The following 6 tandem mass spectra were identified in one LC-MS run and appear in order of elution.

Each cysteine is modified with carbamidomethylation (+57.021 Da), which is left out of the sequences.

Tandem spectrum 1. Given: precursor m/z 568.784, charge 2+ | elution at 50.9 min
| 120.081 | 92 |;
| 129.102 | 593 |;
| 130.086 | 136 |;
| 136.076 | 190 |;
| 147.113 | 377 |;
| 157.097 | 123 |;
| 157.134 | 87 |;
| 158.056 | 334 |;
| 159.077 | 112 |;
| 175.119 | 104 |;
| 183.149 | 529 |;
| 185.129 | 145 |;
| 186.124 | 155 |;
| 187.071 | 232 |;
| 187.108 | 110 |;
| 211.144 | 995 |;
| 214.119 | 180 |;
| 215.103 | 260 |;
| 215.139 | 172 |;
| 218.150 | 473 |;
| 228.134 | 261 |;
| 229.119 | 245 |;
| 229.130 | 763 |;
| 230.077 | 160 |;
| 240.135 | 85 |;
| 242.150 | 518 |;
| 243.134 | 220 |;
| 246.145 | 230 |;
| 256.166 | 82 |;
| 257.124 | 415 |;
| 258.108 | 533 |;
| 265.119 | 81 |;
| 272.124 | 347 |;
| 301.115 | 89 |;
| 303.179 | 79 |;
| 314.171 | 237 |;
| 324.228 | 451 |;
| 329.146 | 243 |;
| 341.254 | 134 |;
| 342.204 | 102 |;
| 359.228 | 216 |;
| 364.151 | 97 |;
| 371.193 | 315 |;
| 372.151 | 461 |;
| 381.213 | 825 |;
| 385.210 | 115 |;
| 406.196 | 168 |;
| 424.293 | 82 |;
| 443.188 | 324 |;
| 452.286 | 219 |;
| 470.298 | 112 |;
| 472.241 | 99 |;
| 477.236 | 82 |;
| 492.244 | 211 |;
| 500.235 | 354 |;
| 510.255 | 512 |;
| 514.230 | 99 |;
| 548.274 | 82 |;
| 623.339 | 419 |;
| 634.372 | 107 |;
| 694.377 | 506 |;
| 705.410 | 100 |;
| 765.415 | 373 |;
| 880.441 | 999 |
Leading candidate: [+43.0058]-GGVDAALEYAK, 99%
Observed mass: 1135.553 Da | Order not shown by the fragments: G1-G2
Ion assignments: {"129.10": "y1-H2O", "130.09": "y1-NH3", "136.08": "Y immonium", "147.11": "y1", "157.10": "int. GV", "157.13": "int. AL-CO", "158.06": "b2", "159.08": "int. DA-CO", "185.13": "int. AL", "187.07": "int. DA", "187.11": "int. VD-CO", "215.10": "int. VD", "215.14": "int. LE-CO", "218.15": "y2", "229.13": "a3", "243.13": "int. LE", "256.17": "int. AAL", "257.12": "b3", "258.11": "int. DAA", "272.12": "int. GVD", "314.17": "int. ALE", "364.15": "int. EYA", "371.19": "int. DAAL", "372.15": "b4", "381.21": "y3", "385.21": "int. AALE", "406.20": "int. LEY", "443.19": "b5", "477.24": "int. ALEY", "492.24": "y4-H2O", "510.26": "y4", "514.23": "b6", "623.34": "y5", "694.38": "y6", "765.42": "y7", "880.44": "y8"}

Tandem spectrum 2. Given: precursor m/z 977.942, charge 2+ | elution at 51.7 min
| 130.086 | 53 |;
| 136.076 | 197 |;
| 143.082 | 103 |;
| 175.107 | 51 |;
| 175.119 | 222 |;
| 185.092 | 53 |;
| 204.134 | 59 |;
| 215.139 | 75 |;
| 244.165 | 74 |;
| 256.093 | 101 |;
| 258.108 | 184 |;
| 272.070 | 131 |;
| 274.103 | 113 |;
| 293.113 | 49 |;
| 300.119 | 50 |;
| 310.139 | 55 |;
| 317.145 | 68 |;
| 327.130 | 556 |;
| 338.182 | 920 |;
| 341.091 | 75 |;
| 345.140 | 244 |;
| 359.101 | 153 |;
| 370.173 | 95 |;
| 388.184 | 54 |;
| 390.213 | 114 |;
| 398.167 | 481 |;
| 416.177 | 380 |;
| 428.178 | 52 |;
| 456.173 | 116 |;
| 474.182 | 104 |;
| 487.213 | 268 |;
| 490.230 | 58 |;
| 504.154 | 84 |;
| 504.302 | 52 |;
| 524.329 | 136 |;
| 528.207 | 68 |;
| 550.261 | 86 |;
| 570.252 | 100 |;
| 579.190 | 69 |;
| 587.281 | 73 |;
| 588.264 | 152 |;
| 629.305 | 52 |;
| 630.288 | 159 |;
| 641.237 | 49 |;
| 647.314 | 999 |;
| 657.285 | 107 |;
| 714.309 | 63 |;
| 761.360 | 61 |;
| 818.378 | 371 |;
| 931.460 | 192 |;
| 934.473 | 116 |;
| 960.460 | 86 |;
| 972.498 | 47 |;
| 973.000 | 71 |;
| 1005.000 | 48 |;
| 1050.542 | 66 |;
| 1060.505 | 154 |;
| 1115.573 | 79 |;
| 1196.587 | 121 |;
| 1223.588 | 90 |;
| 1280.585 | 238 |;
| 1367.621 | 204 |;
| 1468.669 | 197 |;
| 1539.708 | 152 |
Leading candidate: [+43.0058]-VDSAATSGYEIGNPPDYR, 99%
Observed mass: 1953.869 Da | Order not shown by the fragments: G8-Y9, P15-D16
Ion assignments: {"136.08": "Y immonium", "143.08": "b1", "175.12": "y1", "256.09": "int. DSA-H2O", "258.11": "b2", "274.10": "int. DSA", "293.11": "int. YE", "310.14": "int. PPD", "317.15": "a3", "327.13": "b3-H2O", "338.18": "y2", "345.14": "b3", "388.18": "a4", "398.17": "b4-H2O", "416.18": "b4", "487.21": "b5", "550.26": "y4", "570.25": "b6-H2O", "588.26": "b6", "629.31": "y5-H2O", "630.29": "y5-NH3", "647.31": "y5", "657.29": "b7-H2O", "714.31": "b8-H2O", "761.36": "y6", "818.38": "y7", "931.46": "y8", "1060.51": "y9", "1280.59": "y11", "1367.62": "y12", "1468.67": "y13", "1539.71": "y14"}

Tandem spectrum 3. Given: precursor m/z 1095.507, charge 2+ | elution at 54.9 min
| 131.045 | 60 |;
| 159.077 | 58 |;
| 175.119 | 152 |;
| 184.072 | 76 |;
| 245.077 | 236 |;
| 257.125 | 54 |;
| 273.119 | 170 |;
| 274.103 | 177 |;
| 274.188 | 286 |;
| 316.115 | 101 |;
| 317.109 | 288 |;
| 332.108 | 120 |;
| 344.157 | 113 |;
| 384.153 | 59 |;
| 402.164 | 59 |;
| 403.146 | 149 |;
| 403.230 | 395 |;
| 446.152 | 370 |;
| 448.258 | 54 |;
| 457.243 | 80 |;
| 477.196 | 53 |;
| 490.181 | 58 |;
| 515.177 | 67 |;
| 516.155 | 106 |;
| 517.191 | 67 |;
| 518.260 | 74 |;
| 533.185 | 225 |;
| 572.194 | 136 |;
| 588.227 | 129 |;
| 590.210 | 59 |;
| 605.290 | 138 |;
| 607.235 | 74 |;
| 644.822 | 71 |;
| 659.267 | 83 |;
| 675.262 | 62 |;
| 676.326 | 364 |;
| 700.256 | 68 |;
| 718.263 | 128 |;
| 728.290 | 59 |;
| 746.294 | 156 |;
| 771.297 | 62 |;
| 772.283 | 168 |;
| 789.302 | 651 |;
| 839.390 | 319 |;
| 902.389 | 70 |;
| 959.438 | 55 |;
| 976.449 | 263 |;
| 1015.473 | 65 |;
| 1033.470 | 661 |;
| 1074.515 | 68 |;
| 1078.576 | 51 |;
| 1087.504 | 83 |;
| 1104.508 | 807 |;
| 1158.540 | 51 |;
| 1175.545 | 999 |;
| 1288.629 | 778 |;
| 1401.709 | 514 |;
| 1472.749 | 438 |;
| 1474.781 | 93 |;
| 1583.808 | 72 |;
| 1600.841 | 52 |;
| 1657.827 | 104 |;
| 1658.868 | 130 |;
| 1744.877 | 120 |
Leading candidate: [+43.0058]-SADESGQALLAAGHYASDEVR, 99%
Observed mass: 2188.999 Da | Order not shown by the fragments: A2-D3
Ion assignments: {"131.05": "b1", "159.08": "int. AS", "175.12": "y1", "184.07": "b2-H2O", "245.08": "int. DE", "257.13": "int. GQA", "273.12": "int. SGQ", "274.10": "int. ESG", "274.19": "y2", "316.12": "int. ADE", "317.11": "b3", "332.11": "int. DES", "344.16": "int. SGQA", "402.16": "int. ESGQ", "403.15": "int. ADES", "403.23": "y3", "446.15": "b4", "515.18": "b5-H2O", "518.26": "y4", "533.19": "b5", "572.19": "b6-H2O", "590.21": "b6", "605.29": "y5", "644.82": "y12++", "676.33": "y6", "700.26": "b7-H2O", "718.26": "b7", "771.30": "b8-H2O", "789.30": "b8", "839.39": "y7", "902.39": "b9", "976.45": "y8", "1015.47": "b10", "1033.47": "y9", "1104.51": "y10", "1175.55": "y11", "1288.63": "y12", "1401.71": "y13", "1472.75": "y14", "1657.83": "y16", "1744.88": "y17"}

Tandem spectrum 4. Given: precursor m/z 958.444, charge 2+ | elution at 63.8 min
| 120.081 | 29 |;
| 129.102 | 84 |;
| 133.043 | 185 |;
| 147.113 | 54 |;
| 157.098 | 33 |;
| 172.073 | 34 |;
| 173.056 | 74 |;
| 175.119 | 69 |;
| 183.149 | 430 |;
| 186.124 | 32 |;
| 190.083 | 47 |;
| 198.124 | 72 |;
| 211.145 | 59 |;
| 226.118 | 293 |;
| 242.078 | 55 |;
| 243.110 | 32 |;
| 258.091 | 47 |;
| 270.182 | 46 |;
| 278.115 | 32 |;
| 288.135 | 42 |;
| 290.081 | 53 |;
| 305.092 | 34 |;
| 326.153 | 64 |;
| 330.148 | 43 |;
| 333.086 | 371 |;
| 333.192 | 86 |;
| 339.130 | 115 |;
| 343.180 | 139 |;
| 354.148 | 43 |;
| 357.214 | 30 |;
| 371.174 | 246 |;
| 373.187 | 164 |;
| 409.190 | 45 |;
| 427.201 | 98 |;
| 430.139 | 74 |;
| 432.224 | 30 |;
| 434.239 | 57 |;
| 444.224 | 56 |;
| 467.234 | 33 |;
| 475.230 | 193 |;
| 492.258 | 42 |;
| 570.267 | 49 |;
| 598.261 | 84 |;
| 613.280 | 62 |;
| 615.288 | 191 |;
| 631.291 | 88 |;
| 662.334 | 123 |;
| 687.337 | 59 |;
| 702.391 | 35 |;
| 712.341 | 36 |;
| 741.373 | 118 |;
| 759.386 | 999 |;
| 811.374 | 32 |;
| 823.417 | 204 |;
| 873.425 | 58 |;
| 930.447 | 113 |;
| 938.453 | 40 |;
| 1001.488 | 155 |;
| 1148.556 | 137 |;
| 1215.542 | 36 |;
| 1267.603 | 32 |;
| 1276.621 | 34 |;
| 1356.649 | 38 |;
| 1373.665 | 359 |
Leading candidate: [+43.0058]-ECPIPQFAGNPPMTWK, 99%
Observed mass: 1914.873 Da | Order not shown by the fragments: P12-M13
Ion assignments: {"120.08": "F immonium", "129.10": "y1-H2O", "133.04": "C(cam) immonium", "147.11": "y1", "172.07": "int. GN", "173.06": "b1", "183.15": "int. PI-CO", "198.12": "int. PQ-CO", "211.15": "int. PI", "226.12": "int. PQ", "243.11": "int. AGN", "258.09": "int. CP", "288.14": "int. TW", "305.09": "a2", "326.15": "int. PPM", "330.15": "int. PMT", "333.09": "b2", "333.19": "y2", "371.17": "int. CPI", "373.19": "int. PQF", "427.20": "int. PPMT", "430.14": "b3", "434.24": "y3", "444.22": "int. PQFA", "613.28": "int. PPMTW", "615.29": "int. PQFAGN", "662.33": "y5", "687.34": "y12++", "741.37": "y6-H2O", "759.39": "y6", "873.43": "y7", "930.45": "y8", "1001.49": "y9", "1148.56": "y10", "1276.62": "y11", "1356.65": "y12-NH3", "1373.67": "y12"}

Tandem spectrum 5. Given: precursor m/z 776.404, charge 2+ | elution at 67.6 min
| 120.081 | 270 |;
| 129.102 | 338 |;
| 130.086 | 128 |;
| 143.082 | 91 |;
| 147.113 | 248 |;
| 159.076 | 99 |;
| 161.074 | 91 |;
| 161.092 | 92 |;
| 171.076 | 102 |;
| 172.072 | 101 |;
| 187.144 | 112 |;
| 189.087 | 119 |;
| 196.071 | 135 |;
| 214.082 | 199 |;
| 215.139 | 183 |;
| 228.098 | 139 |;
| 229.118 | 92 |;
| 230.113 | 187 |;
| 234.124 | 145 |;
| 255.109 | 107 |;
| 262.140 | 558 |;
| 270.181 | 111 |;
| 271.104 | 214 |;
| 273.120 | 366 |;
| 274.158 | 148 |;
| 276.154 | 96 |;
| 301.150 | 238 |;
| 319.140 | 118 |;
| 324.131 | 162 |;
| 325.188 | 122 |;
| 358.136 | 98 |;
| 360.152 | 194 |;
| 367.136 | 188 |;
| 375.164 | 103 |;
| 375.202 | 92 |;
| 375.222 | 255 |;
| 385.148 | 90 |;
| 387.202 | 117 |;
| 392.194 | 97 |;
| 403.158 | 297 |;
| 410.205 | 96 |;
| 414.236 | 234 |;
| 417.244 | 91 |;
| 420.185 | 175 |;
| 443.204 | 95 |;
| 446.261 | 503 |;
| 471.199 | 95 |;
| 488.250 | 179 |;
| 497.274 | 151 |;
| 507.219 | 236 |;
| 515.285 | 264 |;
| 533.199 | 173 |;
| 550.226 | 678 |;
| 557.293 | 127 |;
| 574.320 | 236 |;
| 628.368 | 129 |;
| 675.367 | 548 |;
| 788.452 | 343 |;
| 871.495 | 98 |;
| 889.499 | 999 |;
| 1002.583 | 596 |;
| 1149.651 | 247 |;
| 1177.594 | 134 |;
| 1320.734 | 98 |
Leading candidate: [+43.0058]-STGNFLTLTQAIDK, 99%
Observed mass: 1550.793 Da | Order not shown by the fragments: S1-N4
Ion assignments: {"120.08": "F immonium", "129.10": "y1-H2O", "130.09": "y1-NH3", "147.11": "y1", "159.08": "int. TG", "172.07": "int. GN", "187.14": "int. LT-CO", "214.08": "b2-H2O", "215.14": "int. LT", "229.12": "int. ID", "230.11": "int. TQ", "255.11": "int. TGN-H2O", "262.14": "y2", "271.10": "b3-H2O", "273.12": "int. TGN", "301.15": "int. TQA", "319.14": "int. GNF", "375.16": "a4", "375.20": "int. NFL", "375.22": "y3", "385.15": "b4-H2O", "403.16": "b4", "414.24": "int. LTQA", "420.19": "int. TGNF", "446.26": "y4", "533.20": "b5-NH3", "550.23": "b5", "557.29": "y5-NH3", "574.32": "y5", "675.37": "y6", "788.45": "y7", "871.50": "y8-H2O", "889.50": "y8", "1002.58": "y9", "1149.65": "y10", "1177.59": "b11"}

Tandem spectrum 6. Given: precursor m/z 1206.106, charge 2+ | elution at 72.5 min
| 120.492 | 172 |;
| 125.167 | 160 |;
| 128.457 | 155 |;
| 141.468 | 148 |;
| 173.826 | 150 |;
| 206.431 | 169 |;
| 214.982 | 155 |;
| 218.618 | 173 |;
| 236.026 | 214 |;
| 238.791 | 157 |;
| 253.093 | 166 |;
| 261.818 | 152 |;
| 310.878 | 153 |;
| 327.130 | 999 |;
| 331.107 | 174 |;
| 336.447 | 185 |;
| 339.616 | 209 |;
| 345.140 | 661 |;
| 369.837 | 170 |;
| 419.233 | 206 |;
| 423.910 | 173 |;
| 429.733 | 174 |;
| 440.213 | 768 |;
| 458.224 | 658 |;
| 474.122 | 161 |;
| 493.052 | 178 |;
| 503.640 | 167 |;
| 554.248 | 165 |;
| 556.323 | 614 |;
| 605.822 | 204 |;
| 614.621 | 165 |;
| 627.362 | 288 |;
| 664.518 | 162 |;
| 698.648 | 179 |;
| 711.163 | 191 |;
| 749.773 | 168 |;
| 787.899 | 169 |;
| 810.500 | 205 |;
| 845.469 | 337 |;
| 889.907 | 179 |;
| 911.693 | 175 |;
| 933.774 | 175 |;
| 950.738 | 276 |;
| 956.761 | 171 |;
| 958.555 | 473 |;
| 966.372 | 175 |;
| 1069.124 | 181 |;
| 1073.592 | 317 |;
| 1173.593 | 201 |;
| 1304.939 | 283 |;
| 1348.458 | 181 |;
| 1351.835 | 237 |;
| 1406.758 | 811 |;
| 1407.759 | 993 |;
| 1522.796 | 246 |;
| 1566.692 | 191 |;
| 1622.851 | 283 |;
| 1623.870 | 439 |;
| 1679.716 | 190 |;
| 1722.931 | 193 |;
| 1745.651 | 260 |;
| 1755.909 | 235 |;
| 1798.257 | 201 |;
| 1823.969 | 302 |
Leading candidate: [+43.0058]-AETLMTVTDPVHDIAFAPNLGR, 90%
Observed mass: 2410.197 Da | Order not shown by the fragments: A1-T3, M5-V7, T8-D9, P10-V11, A15-F16, P18-R22
Ion assignments: {"327.13": "b3-H2O", "345.14": "b3", "440.21": "b4-H2O", "458.22": "b4", "556.32": "y5", "605.82": "y11++", "627.36": "y6", "845.47": "y8", "958.56": "y9", "1073.59": "y10", "1406.76": "y13", "1407.76": "y13 M+1", "1622.85": "y15"}

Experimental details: The sample analysed here came from Homo sapiens. Conditions of this sample: clinical group: histologically normal; time: adult; material: monocytes; extract: basic reversed-phase peptide fractionation; method: basic reversed-phase fractionation, LTQ Orbitrap Elite; fraction: 22. Digest: trypsin. Fragmentation by HCD.